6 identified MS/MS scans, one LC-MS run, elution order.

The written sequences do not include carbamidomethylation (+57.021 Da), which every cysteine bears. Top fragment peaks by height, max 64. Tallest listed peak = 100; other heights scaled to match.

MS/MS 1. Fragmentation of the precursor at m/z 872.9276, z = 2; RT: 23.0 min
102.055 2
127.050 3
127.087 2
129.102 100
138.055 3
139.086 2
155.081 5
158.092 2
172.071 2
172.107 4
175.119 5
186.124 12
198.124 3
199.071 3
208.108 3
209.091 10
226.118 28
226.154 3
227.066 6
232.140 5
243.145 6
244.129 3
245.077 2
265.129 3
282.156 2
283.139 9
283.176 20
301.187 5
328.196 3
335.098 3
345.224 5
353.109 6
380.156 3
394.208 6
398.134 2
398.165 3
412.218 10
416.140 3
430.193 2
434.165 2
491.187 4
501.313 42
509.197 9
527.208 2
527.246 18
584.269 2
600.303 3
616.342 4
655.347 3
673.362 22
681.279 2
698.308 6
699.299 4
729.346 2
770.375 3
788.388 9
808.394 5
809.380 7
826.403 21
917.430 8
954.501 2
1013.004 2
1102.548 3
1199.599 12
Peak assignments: y1 175.119 | b2 186.124 | b4 412.218 | b7 826.403 | b8 954.501 | y1-17 158.092 | b4-18 394.208 | b7-18 808.394 | b7-17 809.380 | immonium E 102.055
Candidate: KGEPEREKPGVESM[Oxidation]R, probability 85%
Monoisotopic mass: 1743.8574 Da
Explained intensity: 15%

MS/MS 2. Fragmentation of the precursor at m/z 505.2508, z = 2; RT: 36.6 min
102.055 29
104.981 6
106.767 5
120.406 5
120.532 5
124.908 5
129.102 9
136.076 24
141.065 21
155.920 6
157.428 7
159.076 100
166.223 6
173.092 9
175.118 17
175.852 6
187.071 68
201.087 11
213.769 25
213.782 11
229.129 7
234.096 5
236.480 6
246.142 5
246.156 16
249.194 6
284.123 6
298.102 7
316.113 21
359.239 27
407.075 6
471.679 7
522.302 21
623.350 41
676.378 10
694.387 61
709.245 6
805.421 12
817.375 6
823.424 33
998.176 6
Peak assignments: y1 175.118 | y2 246.156 | y3 359.239 | y4 522.302 | y5 623.350 | y6 694.387 | y7 823.424 | b2 187.071 | b3 316.113 | y2-17 229.129 | y6-18 676.378 | y7-18 805.421 | b3-18 298.102 | b8-18 817.375 | a2 159.076 | internal AT 173.092 | internal AE 201.087 | immonium E 102.055 | immonium Y 136.076
Candidate: DAEATYLAR, probability 99%
Monoisotopic mass: 1008.4876 Da
Explained intensity: 75%

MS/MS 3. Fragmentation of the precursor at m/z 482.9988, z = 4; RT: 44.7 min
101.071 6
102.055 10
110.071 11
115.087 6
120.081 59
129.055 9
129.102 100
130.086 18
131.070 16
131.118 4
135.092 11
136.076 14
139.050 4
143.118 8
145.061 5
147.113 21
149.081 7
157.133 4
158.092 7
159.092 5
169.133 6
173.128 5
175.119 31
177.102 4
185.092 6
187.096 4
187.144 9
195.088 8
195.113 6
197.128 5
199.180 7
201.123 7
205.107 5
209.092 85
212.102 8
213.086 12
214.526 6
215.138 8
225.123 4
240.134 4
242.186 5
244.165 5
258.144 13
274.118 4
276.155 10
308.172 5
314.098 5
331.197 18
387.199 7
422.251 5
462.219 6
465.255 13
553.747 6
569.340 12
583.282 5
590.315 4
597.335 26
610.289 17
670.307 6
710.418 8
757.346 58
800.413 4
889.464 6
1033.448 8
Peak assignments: y1 175.119 | y8(2+) 553.747 | y9(2+) 610.289 | b3 387.199 | b5 597.335 | b6 710.418 | y1-17 158.092 | a5 569.340 | immonium Q 101.071 | immonium E 102.055
Candidate: TREPLILEEEREMQR, probability 90%
Monoisotopic mass: 1927.9786 Da
Explained intensity: 16%

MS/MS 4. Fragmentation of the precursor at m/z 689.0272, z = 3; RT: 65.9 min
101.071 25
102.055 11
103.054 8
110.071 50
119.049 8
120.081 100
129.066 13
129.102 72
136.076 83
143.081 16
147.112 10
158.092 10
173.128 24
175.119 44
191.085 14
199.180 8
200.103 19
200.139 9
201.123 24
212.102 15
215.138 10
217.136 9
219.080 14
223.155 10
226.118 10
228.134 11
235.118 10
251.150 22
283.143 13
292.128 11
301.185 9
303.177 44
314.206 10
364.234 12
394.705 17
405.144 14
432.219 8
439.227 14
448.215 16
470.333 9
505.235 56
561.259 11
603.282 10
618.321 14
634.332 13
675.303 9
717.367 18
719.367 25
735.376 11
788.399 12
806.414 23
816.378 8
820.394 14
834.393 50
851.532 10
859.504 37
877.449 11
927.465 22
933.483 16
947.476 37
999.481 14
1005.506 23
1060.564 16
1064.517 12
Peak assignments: y1 175.119 | y4 448.215 | y5 505.235 | y6 618.321 | y7 719.367 | y8 834.393 | y9 947.476 | y10 1060.564 | b2 235.118 | b7 634.332 | b8 735.376 | b9 806.414 | b10 877.449 | b10(2+) 439.227 | b11 1005.506 | y1-17 158.092 | y8-18 816.378 | b8-18 717.367 | b9-18 788.399 | b9-18(2+) 394.705 | internal GAA 200.103 | internal PGA 226.118 | internal LGG 228.134 | immonium Q 101.071 | immonium H 110.071
Candidate: HPGAASLTAAQLLDTLGGTDR, probability 99%
Monoisotopic mass: 2064.0600 Da
Explained intensity: 42%

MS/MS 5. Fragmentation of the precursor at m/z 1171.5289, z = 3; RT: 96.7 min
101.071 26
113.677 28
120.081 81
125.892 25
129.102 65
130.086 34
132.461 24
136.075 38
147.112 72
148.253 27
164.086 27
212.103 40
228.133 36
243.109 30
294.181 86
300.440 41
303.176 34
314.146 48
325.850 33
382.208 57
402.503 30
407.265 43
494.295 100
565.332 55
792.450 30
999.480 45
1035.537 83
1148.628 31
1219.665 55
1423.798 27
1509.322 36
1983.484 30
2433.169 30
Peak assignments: y1 147.112 | y2 294.181 | y3 407.265 | y4 494.295 | y5 565.332 | y9 1035.537 | y10 1148.628 | y11 1219.665 | b3 243.109 | b4 314.146 | y1-18 129.102 | y1-17 130.086 | a2 101.071 | internal NL 228.133 | immonium F 120.081
Candidate: AGNALGGVDNEEEEELGDEAM[Oxidation]M[Oxidation]ALDQNLASLFK, probability 90%
Monoisotopic mass: 3511.5607 Da
Explained intensity: 58%

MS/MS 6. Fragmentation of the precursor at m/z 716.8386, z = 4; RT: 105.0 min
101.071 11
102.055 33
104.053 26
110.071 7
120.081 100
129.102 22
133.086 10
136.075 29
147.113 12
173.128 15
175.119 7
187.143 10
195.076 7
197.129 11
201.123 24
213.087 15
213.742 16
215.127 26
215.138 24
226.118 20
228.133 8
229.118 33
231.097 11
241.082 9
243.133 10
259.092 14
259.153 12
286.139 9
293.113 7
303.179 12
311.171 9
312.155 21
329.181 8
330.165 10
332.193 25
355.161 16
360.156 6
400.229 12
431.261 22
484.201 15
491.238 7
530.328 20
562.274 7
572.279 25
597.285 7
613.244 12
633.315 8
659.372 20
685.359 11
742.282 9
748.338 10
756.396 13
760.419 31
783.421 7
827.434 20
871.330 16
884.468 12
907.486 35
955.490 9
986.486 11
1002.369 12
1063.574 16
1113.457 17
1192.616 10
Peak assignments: y1 147.113 | y3 332.193 | y4 431.261 | y5 530.328 | y6 659.372 | y7 760.419 | y8 907.486 | y10 1063.574 | y11 1192.616 | b2 243.133 | b5 597.285 | b9 1113.457 | y1-18 129.102 | a1 102.055 | a2 215.138 | internal VEG 286.139 | internal VET-18 312.155 | internal VET 330.165 | internal PQE 355.161 | internal EMV 360.156 | internal PQEE 484.201 | internal PQEEE 613.244 | internal PQEEEE 742.282 | immonium Q 101.071 | immonium M 104.053 | immonium F 120.081
Candidate: ELPQEEEEEMVETVEGVFTEVVGQK, probability 99%
Monoisotopic mass: 2863.3321 Da
Explained intensity: 52%
Likely interfering peptide: ETYEVLLSFIQAALGDQPR, 3+, precursor 717.37. Ions: y1 175.119 | b2 231.097 | y3 400.229 | y5 572.279 | y6 685.359 | y7 756.396 | y8 827.434 | y9 955.490

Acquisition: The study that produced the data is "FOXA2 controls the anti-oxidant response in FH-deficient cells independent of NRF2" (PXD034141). The sample is from Mus musculus. Experimental condition: strain: Fh1-/- clone 1 cell line; material: cells; genotype: Fh1 knockout; time: 48 hours culture; extract: RIME immunoprecipitation, on-bead tryptic digest. The peptides come from proteins digested with trypsin. Data were collected with HCD fragmentation on Q Exactive HF.